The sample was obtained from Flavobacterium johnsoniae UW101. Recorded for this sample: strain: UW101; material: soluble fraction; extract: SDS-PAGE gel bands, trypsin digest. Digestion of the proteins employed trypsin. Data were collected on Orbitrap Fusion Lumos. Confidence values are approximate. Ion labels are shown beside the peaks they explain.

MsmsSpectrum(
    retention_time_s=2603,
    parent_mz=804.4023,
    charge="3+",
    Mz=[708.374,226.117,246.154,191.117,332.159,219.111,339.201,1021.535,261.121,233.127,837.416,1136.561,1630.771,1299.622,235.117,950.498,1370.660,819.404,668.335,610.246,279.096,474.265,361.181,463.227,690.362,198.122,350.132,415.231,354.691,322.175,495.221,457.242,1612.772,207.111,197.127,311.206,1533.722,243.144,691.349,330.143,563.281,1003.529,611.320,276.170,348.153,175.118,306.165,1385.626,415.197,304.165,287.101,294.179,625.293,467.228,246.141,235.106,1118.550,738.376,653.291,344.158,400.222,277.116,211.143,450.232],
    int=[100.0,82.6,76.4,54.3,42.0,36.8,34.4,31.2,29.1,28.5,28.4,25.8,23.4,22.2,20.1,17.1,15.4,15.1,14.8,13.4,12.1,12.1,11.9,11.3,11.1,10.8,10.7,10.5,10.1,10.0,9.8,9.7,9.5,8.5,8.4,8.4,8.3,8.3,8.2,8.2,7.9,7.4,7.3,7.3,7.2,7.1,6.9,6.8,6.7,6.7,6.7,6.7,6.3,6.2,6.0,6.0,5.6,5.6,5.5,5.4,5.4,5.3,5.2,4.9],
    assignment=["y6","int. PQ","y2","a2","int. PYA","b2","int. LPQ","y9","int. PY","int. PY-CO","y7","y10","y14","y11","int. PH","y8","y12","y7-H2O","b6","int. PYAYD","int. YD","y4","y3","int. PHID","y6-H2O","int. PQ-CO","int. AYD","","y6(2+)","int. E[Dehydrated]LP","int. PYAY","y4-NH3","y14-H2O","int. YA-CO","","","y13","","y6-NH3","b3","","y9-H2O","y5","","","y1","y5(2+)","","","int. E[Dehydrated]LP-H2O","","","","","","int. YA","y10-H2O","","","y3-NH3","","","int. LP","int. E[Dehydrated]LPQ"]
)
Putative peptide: AFE[Dehydrated]LPQLPYAYDALEPHIDAR
Assignment confidence: 60%
Observed mass: 2410.185 Da